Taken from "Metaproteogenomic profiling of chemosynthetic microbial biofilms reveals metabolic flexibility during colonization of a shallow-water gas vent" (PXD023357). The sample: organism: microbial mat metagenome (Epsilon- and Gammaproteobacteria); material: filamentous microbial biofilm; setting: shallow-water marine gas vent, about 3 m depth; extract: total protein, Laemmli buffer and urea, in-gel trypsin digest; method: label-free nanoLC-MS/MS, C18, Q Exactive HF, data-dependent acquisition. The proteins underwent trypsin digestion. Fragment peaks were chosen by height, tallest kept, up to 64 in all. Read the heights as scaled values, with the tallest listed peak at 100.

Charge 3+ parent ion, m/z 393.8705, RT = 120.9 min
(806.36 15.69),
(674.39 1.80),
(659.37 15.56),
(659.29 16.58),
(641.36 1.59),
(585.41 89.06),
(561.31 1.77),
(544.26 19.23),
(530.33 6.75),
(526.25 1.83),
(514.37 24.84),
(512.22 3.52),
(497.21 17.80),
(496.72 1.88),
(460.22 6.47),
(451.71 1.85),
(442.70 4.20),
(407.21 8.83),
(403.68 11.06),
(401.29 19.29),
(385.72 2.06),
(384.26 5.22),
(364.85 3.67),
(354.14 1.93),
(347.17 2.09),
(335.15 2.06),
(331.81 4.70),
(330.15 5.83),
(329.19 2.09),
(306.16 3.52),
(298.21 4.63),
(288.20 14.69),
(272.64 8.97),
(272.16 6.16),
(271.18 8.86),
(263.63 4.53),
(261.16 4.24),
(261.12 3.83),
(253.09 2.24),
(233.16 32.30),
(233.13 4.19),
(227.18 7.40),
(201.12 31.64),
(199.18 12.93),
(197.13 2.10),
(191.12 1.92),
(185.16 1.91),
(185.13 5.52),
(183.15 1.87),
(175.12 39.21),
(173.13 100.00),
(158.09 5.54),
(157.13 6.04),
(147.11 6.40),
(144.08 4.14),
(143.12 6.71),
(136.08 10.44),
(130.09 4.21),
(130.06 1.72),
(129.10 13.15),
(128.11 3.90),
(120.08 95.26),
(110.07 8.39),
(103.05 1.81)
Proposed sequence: FLIFDHTMR - 50% or FLLFDHTMR - 50%
Leucine and isoleucine cannot be told apart here.
Explained peaks (first sequence):
110.07 immonium H
120.08 immonium F
158.09 y1-17
175.12 y1
233.16 a2
261.16 b2
263.63 y4-18^2
272.64 y4^2
306.16 y2
330.15 y5^2
354.14 internal DHT
403.68 y6^2
407.21 y3
451.71 y7-17^2
460.22 y7^2
526.25 y4-18
544.26 y4
659.29 y5
806.36 y6